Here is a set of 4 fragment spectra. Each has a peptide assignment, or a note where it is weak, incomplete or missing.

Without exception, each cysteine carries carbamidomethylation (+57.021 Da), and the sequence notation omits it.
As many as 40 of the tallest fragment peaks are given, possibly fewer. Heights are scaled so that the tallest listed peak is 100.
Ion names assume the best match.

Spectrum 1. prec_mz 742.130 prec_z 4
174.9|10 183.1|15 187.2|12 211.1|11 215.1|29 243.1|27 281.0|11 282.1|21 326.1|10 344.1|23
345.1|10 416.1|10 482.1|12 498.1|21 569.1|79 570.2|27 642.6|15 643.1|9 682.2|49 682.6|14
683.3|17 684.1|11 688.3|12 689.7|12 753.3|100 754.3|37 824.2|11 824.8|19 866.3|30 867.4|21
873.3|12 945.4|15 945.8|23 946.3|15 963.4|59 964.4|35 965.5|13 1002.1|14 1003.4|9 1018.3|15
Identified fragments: y6+ 753.3, y4+ 569.1, y8+ 963.4, y5+ 682.2, y6+ 13C 754.3, y8+ 13C 964.4, y7+ 866.3, a2+ 215.1, y4+ 13C 570.2, b2+ 243.1, b3+ 344.1, y3+ 498.1, y7+ 13C 867.4, b17++ or y8-H2O+ 945.4, b18++ 1002.1, y1+ 174.9, b3-H2O+ 326.1
ID: LETLDN(deam)GKPFKDSLNTDLPLAIACYR
Estimated confidence: tentative
Other candidates: LETLDNGKPFKDSLN(deam)TDLPLAIACYR - doubtful
Positional isomers that this scan does not fully resolve.
Measured neutral mass: 2964.491 Da

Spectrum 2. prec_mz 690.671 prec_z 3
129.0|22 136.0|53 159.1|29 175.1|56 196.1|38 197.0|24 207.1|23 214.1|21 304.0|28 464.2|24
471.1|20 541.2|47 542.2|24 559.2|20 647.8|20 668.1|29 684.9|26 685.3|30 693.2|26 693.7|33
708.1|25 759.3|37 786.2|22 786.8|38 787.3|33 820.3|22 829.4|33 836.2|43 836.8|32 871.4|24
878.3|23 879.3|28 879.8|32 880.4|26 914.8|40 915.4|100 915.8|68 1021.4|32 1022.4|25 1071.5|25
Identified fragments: y17++ 915.4, y1+ 175.1, immonium Y 136.0, y5+ 541.2, y15++ 836.2, y14++ 786.8, y7+ 759.3, y12++ 693.7, b7+ 685.3, b7-NH3+ 668.1, y16++ or y8-NH3+ 879.3, y8-H2O+ 878.3, a2+ 214.1
ID: QLASVADLYVNDAFGTAHR, carrying a sodium ion in place of a proton (+21.982 Da) at an undetermined site
Estimated confidence: tentative
Other candidates: none
Measured neutral mass: 2068.991 Da

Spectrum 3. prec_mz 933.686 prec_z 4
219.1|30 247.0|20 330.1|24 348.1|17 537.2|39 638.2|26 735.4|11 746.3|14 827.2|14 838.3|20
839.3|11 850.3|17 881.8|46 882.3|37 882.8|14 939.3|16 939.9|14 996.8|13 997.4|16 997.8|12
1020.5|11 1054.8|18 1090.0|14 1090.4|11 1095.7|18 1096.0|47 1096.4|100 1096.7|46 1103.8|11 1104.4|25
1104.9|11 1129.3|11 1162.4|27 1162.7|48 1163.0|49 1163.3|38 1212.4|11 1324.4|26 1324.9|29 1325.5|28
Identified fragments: b32+++ 1163.0, y32+++ 1162.7, y30+++ 1096.0, y15++ 881.8, y4+ 537.2, a2+ 219.1, y24++ 1324.9, y19++ 1104.4, b3-H2O+ or b6++ 330.1, b2+ 247.0, y18++ 1054.8, b3+ 348.1, y16++ 939.3, y17++ 997.4, b12+ or y21++ 1212.4
ID: FVTVPDRGPN(deam)GAPTDVDDDGENERPFALPDYQAR
Estimated confidence: doubtful
Other candidates: FVTVPDRGPNGAPTDVDDDGEN(deam)ERPFALPDYQAR - doubtful
Positional isomers that this scan does not fully resolve.
Measured neutral mass: 3730.715 Da

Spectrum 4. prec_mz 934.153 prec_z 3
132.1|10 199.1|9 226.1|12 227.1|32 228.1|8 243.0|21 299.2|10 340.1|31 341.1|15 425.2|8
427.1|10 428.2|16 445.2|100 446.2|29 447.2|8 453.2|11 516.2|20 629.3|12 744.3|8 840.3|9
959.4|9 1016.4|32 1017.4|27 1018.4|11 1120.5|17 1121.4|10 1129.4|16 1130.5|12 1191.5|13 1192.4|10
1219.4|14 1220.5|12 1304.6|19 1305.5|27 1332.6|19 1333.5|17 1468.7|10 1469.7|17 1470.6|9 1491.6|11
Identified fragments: none made
ID: no reliable match
Measured neutral mass: 2799.437 Da

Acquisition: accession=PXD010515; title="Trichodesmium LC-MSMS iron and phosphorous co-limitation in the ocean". The biological source of the sample is Trichodesmium erythraeum IMS101. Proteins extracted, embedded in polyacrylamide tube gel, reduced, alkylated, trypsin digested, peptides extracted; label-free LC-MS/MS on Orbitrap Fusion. Sample details: strain: IMS101. Peptides were produced with trypsin as the protease. Source instrument: Orbitrap Fusion. MS2 resolution: low (0.5 m/z tolerance).